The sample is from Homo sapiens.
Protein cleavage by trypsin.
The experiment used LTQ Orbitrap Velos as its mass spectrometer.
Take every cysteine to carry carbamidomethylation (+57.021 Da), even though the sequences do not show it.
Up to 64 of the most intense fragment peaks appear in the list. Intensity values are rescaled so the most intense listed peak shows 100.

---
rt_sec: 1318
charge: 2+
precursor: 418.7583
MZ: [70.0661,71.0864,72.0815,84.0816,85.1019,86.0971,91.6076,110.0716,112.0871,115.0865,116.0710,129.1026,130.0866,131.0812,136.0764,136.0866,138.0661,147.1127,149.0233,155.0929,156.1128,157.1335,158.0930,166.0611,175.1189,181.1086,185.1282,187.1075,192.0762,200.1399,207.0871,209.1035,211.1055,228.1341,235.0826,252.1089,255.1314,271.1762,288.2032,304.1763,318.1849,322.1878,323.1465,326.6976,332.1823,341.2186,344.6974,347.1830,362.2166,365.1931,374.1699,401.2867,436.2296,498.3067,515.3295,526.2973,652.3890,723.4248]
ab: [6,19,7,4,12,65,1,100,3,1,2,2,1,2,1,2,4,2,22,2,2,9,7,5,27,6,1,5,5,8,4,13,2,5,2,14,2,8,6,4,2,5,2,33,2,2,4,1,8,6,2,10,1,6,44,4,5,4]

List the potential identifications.
ALHNLLR, fairly confident, 95%

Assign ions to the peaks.
y1 (175.1189), y2 (288.2032), y3 (401.2867), y4 (515.3295), y5 (652.3890), y5^2+ (326.6976), b2 (185.1282), b3 (322.1878), b4 (436.2296), y1-NH3 (158.0930), y2-NH3 (271.1762), y4-NH3 (498.3067), y5-NH3^2+ (318.1849), b3-H2O (304.1763), a2 (157.1335), int(NL-CO) (200.1399), int(NL) (228.1341), int(HN) (252.1089), int(NLL) (341.2186), int(LHN) (365.1931), imm(L/I) (86.0971), imm(H) (110.0716), imm(R-NH3) (112.0871)

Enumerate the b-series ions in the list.
b2, b3 and b4.

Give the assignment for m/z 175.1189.
The ion y1 accounts for m/z 175.1189: the last residue (R), charge 1+.

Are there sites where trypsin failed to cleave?
No missed cleavages.